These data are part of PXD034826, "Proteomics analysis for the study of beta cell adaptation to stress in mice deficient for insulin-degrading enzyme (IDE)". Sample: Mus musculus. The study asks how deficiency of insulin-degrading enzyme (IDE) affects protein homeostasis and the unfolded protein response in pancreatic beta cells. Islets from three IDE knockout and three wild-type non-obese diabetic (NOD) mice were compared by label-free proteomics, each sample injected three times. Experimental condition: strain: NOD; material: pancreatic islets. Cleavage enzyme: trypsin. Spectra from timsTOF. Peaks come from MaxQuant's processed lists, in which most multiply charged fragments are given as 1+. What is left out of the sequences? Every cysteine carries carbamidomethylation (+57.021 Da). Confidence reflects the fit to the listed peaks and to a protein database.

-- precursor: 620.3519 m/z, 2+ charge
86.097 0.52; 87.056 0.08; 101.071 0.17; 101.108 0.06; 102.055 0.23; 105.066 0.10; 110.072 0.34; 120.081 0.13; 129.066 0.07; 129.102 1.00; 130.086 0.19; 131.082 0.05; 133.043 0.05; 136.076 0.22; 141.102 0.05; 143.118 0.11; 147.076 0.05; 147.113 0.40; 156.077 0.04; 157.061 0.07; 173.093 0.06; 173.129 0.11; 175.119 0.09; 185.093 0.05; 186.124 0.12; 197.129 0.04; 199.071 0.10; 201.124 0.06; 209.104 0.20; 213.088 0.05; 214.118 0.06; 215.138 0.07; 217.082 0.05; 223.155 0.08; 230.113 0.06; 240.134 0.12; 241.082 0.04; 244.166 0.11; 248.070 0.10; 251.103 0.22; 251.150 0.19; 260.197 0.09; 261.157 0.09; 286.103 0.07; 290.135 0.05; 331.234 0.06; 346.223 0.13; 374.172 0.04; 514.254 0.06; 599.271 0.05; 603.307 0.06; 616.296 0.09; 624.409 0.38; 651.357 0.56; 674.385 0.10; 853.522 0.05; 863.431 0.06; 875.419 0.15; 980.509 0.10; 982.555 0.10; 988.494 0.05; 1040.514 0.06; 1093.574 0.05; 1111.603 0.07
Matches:
1) KEETQPPVALK, secure
Error: +1.8 ppm
Share of listed intensity explained: 44%
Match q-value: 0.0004
From protein: SERPINE1 mRNA-binding protein 1 (Serbp1, Q9CY58)
Residues: 92-102
Neutral mass: 1238.689 Da
Order not fixed by the main ion series: T4-Q5, P6-V8
Ion assignments: 86.097 L/I immonium, 101.071 Q immonium, 101.108 a1, 102.055 E immonium, 129.102 y1-H2O, 130.086 y1-NH3, 147.113 y1, 240.134 b2-H2O, 260.197 y2, 331.234 y3, 599.271 b5-NH3, 616.296 b5, 624.409 y6, 853.522 y8, 980.509 b9, 982.555 y9, 1093.574 b10, 1111.603 y10